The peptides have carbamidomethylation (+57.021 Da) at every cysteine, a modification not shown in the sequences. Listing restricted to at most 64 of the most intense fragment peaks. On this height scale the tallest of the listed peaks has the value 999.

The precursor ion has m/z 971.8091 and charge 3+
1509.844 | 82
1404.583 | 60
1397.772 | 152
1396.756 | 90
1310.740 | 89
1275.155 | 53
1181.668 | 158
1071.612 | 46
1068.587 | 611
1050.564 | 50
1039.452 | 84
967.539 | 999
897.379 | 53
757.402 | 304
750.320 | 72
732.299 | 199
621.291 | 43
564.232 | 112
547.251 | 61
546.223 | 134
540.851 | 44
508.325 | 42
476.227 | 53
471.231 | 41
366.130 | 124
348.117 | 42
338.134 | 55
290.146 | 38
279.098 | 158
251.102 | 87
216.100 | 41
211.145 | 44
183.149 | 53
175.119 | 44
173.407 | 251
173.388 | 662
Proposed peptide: [Formyl]-SYSPTWFTYNELSQITPLPIAWDR [90%]
PTMs: formylation on the N-terminus
Calculated monoisotopic mass: 2912.4021 Da
Intensity explained: 70%
Protein's organism: Ferrimicrobium acidiphilum
Measured neutral mass: 2912.405 Da
Stretches of unproven order: S1-Y2, P4-T5, T8-E11, S13-Q14, P17-L18, P19-A21
Ion assignments: y(1) 175.119, internal PL-CO 183.149, internal PL 211.145, internal SQ 216.100, a(2) 251.102, b(2) 279.098, y(2) 290.146, a(3) 338.134, b(3)-H2O 348.117, b(3) 366.130, y(3) 476.227, b(5)-H2O 546.223, b(5) 564.232, b(6)-H2O 732.299, b(6) 750.320, y(6) 757.402, b(7) 897.379, y(8) 967.539, y(9)-H2O 1050.564, y(9) 1068.587, y(10) 1181.668, y(12) 1396.756, b(11) 1404.583, y(13) 1509.844

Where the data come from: The sample was obtained from Ferrimicrobium acidiphilum DSM 19497. Conditions of this sample: run type: fraction series; strain: DSM 19497; material: cells; fraction: basic reverse phase fraction 05. Protein digestion was performed with trypsin. Spectra were recorded on Orbitrap Fusion using HCD fragmentation.